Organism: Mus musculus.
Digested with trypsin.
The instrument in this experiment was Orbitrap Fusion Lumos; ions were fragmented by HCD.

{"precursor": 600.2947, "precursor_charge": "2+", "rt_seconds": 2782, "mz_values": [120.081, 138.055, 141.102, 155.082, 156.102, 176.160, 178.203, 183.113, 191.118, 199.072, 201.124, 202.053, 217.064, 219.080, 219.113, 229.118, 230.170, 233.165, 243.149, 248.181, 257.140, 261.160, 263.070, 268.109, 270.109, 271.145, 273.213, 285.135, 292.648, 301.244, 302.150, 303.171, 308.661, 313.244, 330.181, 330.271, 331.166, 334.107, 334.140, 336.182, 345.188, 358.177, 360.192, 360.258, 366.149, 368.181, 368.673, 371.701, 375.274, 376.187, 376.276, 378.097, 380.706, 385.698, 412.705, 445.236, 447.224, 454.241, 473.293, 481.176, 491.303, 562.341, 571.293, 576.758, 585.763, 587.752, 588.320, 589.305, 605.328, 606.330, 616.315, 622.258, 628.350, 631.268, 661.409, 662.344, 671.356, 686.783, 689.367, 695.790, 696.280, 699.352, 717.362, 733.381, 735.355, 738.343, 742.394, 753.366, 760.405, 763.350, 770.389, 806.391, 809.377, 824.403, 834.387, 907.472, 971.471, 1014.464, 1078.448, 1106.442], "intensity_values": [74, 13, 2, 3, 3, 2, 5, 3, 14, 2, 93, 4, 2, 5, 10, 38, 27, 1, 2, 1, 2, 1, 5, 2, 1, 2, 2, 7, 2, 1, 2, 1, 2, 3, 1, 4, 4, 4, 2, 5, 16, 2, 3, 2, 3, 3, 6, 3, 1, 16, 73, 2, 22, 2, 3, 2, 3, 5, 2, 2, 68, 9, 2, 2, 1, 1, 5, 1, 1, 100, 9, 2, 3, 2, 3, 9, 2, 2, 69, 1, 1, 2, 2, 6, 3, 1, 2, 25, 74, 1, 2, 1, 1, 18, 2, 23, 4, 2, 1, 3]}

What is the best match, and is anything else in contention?
DIFAM[Oxidation]DDK[TMT6plex]
Est. probability: 0.99
Could also be: n/a

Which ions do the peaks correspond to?
mz,ion
606.330,y3
201.124,a2
760.405,y5-CH4SO
120.081,Imm-F
376.276,y1
689.367,y4-CH4SO
491.303,y2
229.118,b2
230.170,cleaved tag
753.366,y4
907.472,y6-CH4SO
380.706,y5-CH4SO++
824.403,y5
376.187,b3
191.118,int. FA-CO
219.113,int. FA
368.673,y4-NH3++
219.080,int. AM[Oxidation]
263.070,int. M[Oxidation]D
588.320,y3-H2O
334.107,int. AM[Oxidation]D
971.471,y6
366.149,int. FAM[Oxidation]
447.224,b4
412.705,y5++
368.181,y4-H2O++
735.355,y4-H2O
358.177,b3-H2O
378.097,int. M[Oxidation]DD
473.293,y2-H2O
481.176,int. FAM[Oxidation]D
806.391,y5-H2O
589.305,y3-NH3
261.160,int. IF
233.165,int. IF-CO

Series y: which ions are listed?
y1, y2, y3, y4, y5 and y6.